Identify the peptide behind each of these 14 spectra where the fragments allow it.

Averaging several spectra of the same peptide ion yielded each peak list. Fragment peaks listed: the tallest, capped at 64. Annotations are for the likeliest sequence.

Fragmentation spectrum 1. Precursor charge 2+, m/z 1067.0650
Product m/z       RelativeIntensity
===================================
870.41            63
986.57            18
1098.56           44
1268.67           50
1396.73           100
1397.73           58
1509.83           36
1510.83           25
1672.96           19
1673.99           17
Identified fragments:
* 870.41 = y7
* 1098.56 = y9
* 1268.67 = y11
* 1396.73 = y13
* 1509.83 = y14
* 1672.96 = y15
* 1397.73 = y13 13C
* 1510.83 = y14 13C
* 1673.99 = y15 13C
Possible sequences:
  SYPIYIGAGLLDEPDLLQR	90%
PTMs: none | Bond coverage: 6 of 18

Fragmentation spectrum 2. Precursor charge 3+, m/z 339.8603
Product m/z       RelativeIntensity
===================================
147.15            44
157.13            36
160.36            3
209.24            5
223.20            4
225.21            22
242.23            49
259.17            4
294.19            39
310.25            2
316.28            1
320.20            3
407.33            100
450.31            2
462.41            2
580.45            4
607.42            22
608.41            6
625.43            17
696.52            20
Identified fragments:
* 147.15 = y1
* 294.19 = y2
* 407.33 = b3
* 625.43 = b5
* 209.24 = b5 3+
* 607.42 = b5-H2O
* 242.23 = a2
* 696.52 = a6
* 608.41 = b5-H2O 13C
Possible sequences:
  RIHMSVFK	98%
PTMs: none | Bond coverage: 4 of 7

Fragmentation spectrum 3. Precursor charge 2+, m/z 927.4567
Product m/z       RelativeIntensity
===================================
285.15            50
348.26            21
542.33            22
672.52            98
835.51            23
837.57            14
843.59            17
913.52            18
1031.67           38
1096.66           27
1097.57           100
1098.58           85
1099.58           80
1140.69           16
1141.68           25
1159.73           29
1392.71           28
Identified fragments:
* 672.52 = y6
* 348.26 = b3
* 542.33 = y5-NH3
* 1140.69 = y10-H2O
* 1141.68 = y10-NH3
* 1392.71 = y12 or b12
Possible sequences:
  SFINSM[+15.9949]QTQELPSLSR	60%

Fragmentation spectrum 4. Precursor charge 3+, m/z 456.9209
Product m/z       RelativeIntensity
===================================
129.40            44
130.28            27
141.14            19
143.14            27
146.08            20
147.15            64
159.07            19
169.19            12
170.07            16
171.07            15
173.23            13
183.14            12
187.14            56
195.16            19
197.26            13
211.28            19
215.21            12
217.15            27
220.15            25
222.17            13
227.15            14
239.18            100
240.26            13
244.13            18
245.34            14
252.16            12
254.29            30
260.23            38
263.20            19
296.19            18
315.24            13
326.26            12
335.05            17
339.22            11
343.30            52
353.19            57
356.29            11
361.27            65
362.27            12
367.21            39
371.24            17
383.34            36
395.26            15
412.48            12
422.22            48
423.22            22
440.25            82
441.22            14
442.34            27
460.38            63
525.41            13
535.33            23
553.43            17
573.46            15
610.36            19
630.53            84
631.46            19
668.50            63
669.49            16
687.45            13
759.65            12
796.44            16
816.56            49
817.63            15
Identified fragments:
* 147.15 = y1
* 260.23 = y2
* 361.27 = y3
* 460.38 = y4
* 573.46 = y5
* 630.53 = y6
* 816.56 = y8
* 239.18 = b2
* 353.19 = b3
* 440.25 = b4
* 553.43 = b5
* 610.36 = b6
* 796.44 = b8
* 442.34 = y4-H2O
* 422.22 = b4-H2O
* 535.33 = b5-H2O
* 362.27 = y3 13C
* 441.22 = b4 13C
* 631.46 = y6 13C
* 817.63 = y8 13C
Possible sequences:
  THNSIGEGLVTLK	99%
PTMs: none | Bond coverage: 11 of 12

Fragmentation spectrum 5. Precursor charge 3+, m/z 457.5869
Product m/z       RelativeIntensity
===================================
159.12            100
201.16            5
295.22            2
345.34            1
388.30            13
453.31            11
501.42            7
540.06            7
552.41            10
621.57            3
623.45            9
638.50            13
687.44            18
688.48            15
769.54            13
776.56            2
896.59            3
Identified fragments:
* 388.30 = y4
* 501.42 = y5
* 638.50 = y6
* 769.54 = y7
* 201.16 = y2-NH3
* 621.57 = y6-NH3
* 159.12 = a2
Possible sequences:
  SVGSSIAMHIVAAK	90%
PTMs: none | Bond coverage: 4 of 13

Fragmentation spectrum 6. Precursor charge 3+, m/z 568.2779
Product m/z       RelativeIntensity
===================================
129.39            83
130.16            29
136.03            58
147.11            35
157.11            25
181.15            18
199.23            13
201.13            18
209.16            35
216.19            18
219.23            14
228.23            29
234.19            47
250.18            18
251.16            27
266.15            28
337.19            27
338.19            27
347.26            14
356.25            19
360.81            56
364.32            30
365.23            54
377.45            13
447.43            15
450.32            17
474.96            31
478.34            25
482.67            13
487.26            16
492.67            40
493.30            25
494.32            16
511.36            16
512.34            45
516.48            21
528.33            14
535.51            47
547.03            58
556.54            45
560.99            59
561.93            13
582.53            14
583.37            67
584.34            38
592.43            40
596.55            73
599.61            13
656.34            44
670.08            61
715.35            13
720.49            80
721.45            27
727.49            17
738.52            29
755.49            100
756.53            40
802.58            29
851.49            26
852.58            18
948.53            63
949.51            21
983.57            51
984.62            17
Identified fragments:
* 147.11 = y1
* 234.19 = y2
* 512.34 = y4
* 583.37 = y5
* 720.49 = y6
* 360.81 = y6 2+
* 851.49 = y7
* 948.53 = y8
* 474.96 = y8 2+
* 556.54 = y9 2+
* 738.52 = y12 2+
* 516.48 = y13 3+
* 802.58 = y14 2+
* 535.51 = y14 3+
* 157.11 = b2
* 228.23 = b3
* 478.34 = b5
* 592.43 = b6
* 755.49 = b7
* 983.57 = b9
* 560.99 = b10 2+
* 596.55 = b11 2+
* 216.19 = y2-H2O
* 450.32 = a5
* 347.26 = b4-H2O or y3-H2O
* 365.23 = y3 or b4
* 492.67 = b9 2+ or y12 3+
* 670.08 = y11 2+ or b12 2+
* 136.03 = immonium Y
* 721.45 = y6 13C
* 756.53 = b7 13C
* 949.51 = y8 13C
* 984.62 = b9 13C
Possible sequences:
  VGAHLNYPMHAFMSK	99%
PTMs: none | Bond coverage: 12 of 14

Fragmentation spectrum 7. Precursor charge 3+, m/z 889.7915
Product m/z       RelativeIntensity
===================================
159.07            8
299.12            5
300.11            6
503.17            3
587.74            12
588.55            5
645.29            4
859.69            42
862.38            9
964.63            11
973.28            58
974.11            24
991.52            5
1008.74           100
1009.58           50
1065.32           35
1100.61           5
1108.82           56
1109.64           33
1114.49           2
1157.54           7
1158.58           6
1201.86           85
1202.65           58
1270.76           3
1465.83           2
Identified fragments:
* 862.38 = y8
* 587.74 = y11 2+
* 859.69 = y15 2+
* 973.28 = y17 2+
* 1008.74 = y18 2+
* 1065.32 = y19 2+
* 1108.82 = y20 2+
* 1201.86 = y22 2+
* 1157.54 = y11-NH3
* 1270.76 = y12-NH3
* 964.63 = y17-H2O 2+
* 159.07 = immonium W
* 1158.58 = y11-NH3 13C
Possible sequences:
  TYGESLAQ[+0.9840]VLWMIGVRPVADTFGR	90%
PTMs: deamidation on Q8 | Bond coverage: 8 of 23

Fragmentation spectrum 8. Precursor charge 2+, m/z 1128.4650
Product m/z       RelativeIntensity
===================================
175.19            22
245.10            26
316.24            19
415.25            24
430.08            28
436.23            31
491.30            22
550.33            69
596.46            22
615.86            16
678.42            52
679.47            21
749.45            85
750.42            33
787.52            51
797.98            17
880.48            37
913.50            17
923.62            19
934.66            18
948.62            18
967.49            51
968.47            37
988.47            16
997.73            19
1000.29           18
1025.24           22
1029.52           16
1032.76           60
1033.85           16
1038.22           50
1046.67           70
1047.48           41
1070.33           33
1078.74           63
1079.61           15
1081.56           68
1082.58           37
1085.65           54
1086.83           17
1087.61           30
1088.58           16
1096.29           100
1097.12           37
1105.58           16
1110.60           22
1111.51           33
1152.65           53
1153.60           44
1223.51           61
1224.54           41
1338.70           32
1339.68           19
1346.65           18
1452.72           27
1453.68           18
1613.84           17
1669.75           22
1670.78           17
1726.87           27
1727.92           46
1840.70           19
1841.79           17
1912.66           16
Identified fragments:
* 175.19 = y1
* 436.23 = y3
* 550.33 = y4
* 678.42 = y5
* 749.45 = y6
* 880.48 = y7
* 967.49 = y8
* 1081.56 = y9
* 1152.65 = y10
* 1223.51 = y11
* 1338.70 = y12
* 1452.72 = y13
* 1669.75 = y15
* 1726.87 = y16
* 1841.79 = y17
* 415.25 = b4
* 797.98 = y14-H2O 2+
* 316.24 = a3
* 679.47 = y5 13C
* 750.42 = y6 13C
* 968.47 = y8 13C
* 1082.58 = y9 13C
* 1153.60 = y10 13C
* 1224.54 = y11 13C
* 1339.68 = y12 13C
* 1453.68 = y13 13C
* 1670.78 = y15 13C
Possible sequences:
  VPM[+15.9949]AN[+0.9840]GGC[+57.0215]NDAANSMAQNFNR	60%
  VPM[+15.9949]ANGGC[+57.0215]N[+0.9840]DAANSMAQNFNR	20%
  VPM[+15.9949]ANGGC[+57.0215]NDAAN[+0.9840]SMAQNFNR	20%
These differ only in where the modification sits.

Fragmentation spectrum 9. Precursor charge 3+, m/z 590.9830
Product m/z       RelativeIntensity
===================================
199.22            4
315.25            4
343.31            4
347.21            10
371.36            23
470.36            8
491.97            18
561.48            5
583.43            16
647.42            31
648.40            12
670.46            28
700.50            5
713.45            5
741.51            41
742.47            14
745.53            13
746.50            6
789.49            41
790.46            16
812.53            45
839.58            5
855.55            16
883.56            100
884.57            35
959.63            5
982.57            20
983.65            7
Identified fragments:
* 647.42 = y7
* 789.49 = y9
* 959.63 = y11
* 470.36 = b4
* 670.46 = b6
* 741.51 = b7
* 371.36 = b7 2+
* 812.53 = b8
* 883.56 = b9
* 982.57 = b10
* 491.97 = b10 2+
* 700.50 = y8-H2O
* 713.45 = a7
* 855.55 = a9
* 648.40 = y7 13C
* 742.47 = b7 13C
* 790.46 = y9 13C
* 884.57 = b9 13C
* 983.65 = b10 13C
Possible sequences:
  RLAEAEAAAVAASASAPSK	90%
PTMs: none | Bond coverage: 7 of 18

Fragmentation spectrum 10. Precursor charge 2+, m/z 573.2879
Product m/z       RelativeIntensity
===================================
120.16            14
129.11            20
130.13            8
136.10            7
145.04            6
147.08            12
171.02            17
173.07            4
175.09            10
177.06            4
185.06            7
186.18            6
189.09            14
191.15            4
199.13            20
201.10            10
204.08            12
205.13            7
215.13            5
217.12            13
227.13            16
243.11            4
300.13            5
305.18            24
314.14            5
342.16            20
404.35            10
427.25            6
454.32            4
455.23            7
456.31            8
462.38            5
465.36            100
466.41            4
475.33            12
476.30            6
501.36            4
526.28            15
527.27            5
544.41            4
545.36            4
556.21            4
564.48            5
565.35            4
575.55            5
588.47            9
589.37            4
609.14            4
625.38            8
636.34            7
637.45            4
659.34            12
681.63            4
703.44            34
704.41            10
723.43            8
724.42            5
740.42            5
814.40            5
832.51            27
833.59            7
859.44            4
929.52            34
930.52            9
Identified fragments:
* 147.08 = y1
* 204.08 = y2
* 305.18 = y3
* 404.35 = y4
* 475.33 = y5
* 588.47 = y6
* 703.44 = y7
* 832.51 = y8
* 929.52 = y9
* 465.36 = y9 2+
* 217.12 = b2
* 314.14 = b3
* 129.11 = y1-H2O
* 814.40 = y8-H2O
* 199.13 = b2-H2O
* 189.09 = a2
* 589.37 = y6 13C
* 704.41 = y7 13C
* 833.59 = y8 13C
* 930.52 = y9 13C
Possible sequences:
  TDPEDLAVTGK	99%
PTMs: none | Bond coverage: 9 of 10

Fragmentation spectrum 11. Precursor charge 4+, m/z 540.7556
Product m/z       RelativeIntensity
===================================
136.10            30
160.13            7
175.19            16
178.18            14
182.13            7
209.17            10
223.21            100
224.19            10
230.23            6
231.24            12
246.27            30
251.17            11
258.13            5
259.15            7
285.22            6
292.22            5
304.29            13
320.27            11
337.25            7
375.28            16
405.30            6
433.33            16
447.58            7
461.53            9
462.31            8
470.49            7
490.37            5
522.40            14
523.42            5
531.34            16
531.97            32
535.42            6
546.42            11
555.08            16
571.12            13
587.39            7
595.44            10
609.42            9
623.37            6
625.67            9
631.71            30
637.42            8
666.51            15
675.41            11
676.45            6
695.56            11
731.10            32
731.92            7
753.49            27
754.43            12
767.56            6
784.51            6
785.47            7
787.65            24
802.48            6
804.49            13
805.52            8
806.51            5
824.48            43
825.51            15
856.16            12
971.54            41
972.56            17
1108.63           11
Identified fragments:
* 175.19 = y1
* 246.27 = y2
* 375.28 = y3
* 522.40 = y4
* 609.42 = y5
* 666.51 = y6
* 753.49 = y7
* 824.48 = y8
* 971.54 = y9
* 1108.63 = y10
* 555.08 = y10 2+
* 623.37 = y11 2+
* 731.10 = y14 2+
* 787.65 = y15 2+
* 856.16 = y16 2+
* 571.12 = y16 3+
* 637.42 = y18 3+
* 251.17 = b2
* 587.39 = b5
* 595.44 = b11 2+
* 433.33 = b4-NH3
* 767.56 = b15-H2O 2+
* 223.21 = a2
* 695.56 = y13 2+ or b13-H2O 2+
* 136.10 = immonium Y
* 523.42 = y4 13C
* 825.51 = y8 13C
* 972.56 = y9 13C
Possible sequences:
  SYQAHIAGSHHFASGSFEAR	99%
PTMs: none | Bond coverage: 15 of 19

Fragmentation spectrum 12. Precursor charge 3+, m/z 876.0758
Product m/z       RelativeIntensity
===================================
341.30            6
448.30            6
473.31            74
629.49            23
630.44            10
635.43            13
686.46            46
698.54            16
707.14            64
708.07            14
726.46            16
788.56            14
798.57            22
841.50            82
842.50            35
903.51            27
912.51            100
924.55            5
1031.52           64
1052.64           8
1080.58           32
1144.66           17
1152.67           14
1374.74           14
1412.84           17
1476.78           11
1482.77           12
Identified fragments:
* 473.31 = y5
* 629.49 = y7
* 686.46 = y8
* 1031.52 = y11
* 1144.66 = y12
* 1374.74 = y14
* 726.46 = b6
* 841.50 = b7
* 912.51 = b8
* 1080.58 = b10
* 1482.77 = b14
* 798.57 = b15 2+
* 341.30 = y3-H2O
* 698.54 = a6
* 1052.64 = a10
* 842.50 = b7 13C
Possible sequences:
  RWQSPADAPAATDDLEDTGGVGGPSR	90%
PTMs: none | Bond coverage: 10 of 25

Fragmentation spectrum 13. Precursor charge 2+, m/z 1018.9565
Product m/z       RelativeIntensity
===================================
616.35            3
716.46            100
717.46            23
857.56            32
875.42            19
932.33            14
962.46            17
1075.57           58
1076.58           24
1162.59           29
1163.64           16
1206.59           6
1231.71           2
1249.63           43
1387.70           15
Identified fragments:
* 716.46 = y7
* 1075.57 = y10
* 1162.59 = y11
* 1249.63 = y12
* 875.42 = b9
* 962.46 = b10
* 1206.59 = b12
* 1231.71 = y12-H2O
* 616.35 = y12-H2O 2+
* 932.33 = y18 2+ or b19 2+
* 717.46 = y7 13C
* 1076.58 = y10 13C
* 1163.64 = y11 13C
Possible sequences:
  SSGFSGQHSSPFDAPSQTGR	90%
PTMs: none | Bond coverage: 5 of 19

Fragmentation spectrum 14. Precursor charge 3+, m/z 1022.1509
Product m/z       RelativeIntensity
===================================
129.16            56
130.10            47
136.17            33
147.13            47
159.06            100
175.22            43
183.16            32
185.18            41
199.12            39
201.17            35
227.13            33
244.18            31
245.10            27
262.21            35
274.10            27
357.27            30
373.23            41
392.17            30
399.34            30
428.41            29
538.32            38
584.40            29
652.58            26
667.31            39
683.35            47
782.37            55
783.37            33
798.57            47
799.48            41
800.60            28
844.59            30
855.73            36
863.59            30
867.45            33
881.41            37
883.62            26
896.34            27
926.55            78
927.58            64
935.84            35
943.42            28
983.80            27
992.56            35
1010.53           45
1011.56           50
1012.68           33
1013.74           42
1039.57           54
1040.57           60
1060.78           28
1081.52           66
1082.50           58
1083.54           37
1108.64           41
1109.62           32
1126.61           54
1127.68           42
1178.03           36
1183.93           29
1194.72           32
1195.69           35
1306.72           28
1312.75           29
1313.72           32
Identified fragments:
* 147.13 = y1
* 262.21 = y2
* 538.32 = y4
* 667.31 = y5
* 782.37 = y6
* 881.41 = y7
* 1010.53 = y8
* 1081.52 = y9
* 1194.72 = y10
* 1013.74 = y17 2+
* 399.34 = b3
* 584.40 = b5
* 683.35 = b6
* 798.57 = b7
* 428.41 = b8 2+
* 926.55 = b9
* 1039.57 = b10
* 1126.61 = b11
* 1312.75 = b12
* 935.84 = b17 2+
* 992.56 = b18 2+
* 1108.64 = b11-H2O
* 983.80 = b18-H2O 2+
* 129.16 = a1 or y1-H2O
* 159.06 = immonium W
* 783.37 = y6 13C
* 1109.62 = b11-H2O 13C
* 1127.68 = b11 13C
Possible sequences:
  RIENAVDGAISWLDSN[+0.9840]QLAEVDEFEDK	50%
  RIENAVDGAISWLDSNQ[+0.9840]LAEVDEFEDK	50%
These differ only in where the modification sits.

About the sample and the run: Sample source (organism): Zea mays. The experiment used HCD for fragmentation. Fragment tolerance: 0.5 m/z.